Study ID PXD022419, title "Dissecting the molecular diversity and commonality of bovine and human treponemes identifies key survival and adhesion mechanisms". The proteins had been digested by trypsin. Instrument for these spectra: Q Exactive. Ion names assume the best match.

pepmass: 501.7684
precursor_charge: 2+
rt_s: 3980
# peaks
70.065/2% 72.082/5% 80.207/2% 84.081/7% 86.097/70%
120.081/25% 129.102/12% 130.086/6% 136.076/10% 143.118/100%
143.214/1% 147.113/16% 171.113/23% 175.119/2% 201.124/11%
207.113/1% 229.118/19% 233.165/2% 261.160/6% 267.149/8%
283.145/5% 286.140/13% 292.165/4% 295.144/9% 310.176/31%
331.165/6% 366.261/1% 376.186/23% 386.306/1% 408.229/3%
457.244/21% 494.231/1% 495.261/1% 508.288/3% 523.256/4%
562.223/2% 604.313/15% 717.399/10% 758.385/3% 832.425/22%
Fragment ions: K-NH3 immonium at 84.081, L/I immonium at 86.097, F immonium at 120.081, y1-H2O at 129.102, y1-NH3 at 130.086, Y immonium at 136.076, a2 at 143.118, y1 at 147.113, b2 at 171.113, internal LD-CO at 201.124, internal LD at 229.118, internal LF-CO at 233.165, internal LF at 261.160, internal FF-CO at 267.149, b3 at 286.140, y2-H2O at 292.165, internal FF at 295.144, y2 at 310.176, internal DLF at 376.186, internal LFF at 408.229, y3 at 457.244, internal DLFF at 523.256, y4 at 604.313, y5 at 717.399, y6 at 832.425
Ranked matches:
* GLDLFFYK [0.99]
Monoisotopic mass: 1001.5222 Da; Precursor mass error: +0.0 ppm; Matched intensity: 93%; Backbone bonds with an ion: 6 of 7; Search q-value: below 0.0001; Source protein: TraB/GumN family protein (FUT82_10510, A0A0B7GUG8); Protein positions: 162-169; Measured neutral mass: 1001.522 Da; Residues whose order the peaks leave open: G1-L2